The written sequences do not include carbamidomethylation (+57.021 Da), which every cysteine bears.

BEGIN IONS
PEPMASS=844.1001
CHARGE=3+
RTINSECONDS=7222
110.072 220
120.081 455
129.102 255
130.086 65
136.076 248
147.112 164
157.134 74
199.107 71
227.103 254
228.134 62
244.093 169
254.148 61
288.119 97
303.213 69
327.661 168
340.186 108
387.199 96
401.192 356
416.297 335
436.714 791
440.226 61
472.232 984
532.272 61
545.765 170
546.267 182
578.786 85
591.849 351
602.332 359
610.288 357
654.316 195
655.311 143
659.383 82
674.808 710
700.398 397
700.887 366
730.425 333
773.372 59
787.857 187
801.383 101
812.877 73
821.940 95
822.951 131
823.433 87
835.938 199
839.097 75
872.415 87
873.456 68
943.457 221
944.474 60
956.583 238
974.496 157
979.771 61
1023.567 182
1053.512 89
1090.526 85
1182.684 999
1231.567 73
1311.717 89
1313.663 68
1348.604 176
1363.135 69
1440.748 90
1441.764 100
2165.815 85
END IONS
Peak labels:
147.112,y1
303.213,y2
416.297,y3
659.383,y5
730.425,y6
956.583,y8
1182.684,y10
591.849,y10^2
1311.717,y11
1440.748,y12
654.316,b6
327.661,b6^2
801.383,b7
401.192,b7^2
872.415,b8
436.714,b8^2
943.457,b9
472.232,b9^2
1090.526,b10
545.765,b10^2
610.288,b11^2
1348.604,b12
674.808,b12^2
787.857,b14^2
129.102,y1-H2O
130.086,y1-NH3
199.107,internal EP-CO
227.103,internal EP
244.093,internal QD
340.186,internal PEL
110.072,immonium H
120.081,immonium F
546.267,b10^2 13C
1441.764,y12 13C
Candidate sequences: {"M(ox)VRGGHFAAFEEPELLAQDIRK": "almost certain"}
PTMs: oxidation on M1 | Molecular formula: C112H176N32O33S | Calculated monoisotopic mass: 2529.2798 Da | Precursor error: -0.5 ppm | Intensity explained: 71% | Protein's organism: Homo sapiens | Measured neutral mass: 2529.278 Da

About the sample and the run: Organism of origin: Homo sapiens. Sample details: method: Q Exactive, LC-MS/MS. Fragmentation was done with HCD.